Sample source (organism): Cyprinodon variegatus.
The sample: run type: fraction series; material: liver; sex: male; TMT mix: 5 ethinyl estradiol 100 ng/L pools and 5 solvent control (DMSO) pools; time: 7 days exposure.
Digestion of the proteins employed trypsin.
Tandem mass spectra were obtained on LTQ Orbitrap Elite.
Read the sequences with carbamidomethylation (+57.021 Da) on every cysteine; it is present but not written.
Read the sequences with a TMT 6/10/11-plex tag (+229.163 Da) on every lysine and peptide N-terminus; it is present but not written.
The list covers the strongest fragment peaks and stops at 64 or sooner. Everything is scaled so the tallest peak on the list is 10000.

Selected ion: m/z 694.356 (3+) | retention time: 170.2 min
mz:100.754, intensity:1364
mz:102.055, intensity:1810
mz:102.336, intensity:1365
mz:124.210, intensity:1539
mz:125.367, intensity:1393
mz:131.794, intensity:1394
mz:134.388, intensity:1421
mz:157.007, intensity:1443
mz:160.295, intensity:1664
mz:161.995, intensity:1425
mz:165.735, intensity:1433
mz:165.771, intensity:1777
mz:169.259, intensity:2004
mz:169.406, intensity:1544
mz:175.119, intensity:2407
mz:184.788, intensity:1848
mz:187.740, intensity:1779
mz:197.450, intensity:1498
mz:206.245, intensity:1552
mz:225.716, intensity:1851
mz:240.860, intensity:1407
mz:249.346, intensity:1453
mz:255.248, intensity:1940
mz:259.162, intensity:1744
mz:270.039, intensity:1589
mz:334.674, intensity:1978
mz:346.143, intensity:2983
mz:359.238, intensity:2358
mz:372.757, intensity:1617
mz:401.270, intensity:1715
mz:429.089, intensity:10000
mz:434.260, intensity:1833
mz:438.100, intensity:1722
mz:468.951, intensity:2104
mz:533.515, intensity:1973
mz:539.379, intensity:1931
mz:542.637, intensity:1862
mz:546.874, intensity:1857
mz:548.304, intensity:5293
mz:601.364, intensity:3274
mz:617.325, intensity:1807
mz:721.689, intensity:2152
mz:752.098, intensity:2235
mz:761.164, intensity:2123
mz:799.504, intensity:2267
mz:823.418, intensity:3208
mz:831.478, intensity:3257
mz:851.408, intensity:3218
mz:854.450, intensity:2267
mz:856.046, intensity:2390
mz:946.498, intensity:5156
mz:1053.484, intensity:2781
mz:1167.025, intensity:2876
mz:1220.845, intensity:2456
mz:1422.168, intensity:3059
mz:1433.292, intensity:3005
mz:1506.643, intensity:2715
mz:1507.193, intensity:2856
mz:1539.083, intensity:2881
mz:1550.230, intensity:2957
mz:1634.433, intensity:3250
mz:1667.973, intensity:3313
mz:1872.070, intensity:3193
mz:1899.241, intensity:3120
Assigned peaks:
102.06	imm. E
175.12	y1
359.24	y3
434.26	b2
548.30	b3
601.36	y5
617.33	b4-H2O
823.42	a6
831.48	y7
851.41	b6
946.50	y8
Leading candidate: GFNSSEANVDMVLEALR
Posterior probability: 99%
PTMs: only the fixed ones
Monoisotopic mass: 2080.0462 Da
Share of listed intensity explained: 22%
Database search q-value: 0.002
Measured neutral mass: 2080.046 Da
Termini: one end was not made by the enzyme
Stretches of unproven order: G1-F2, S4-E6, A7-V9, M11-V12, L13-E14, A15-L16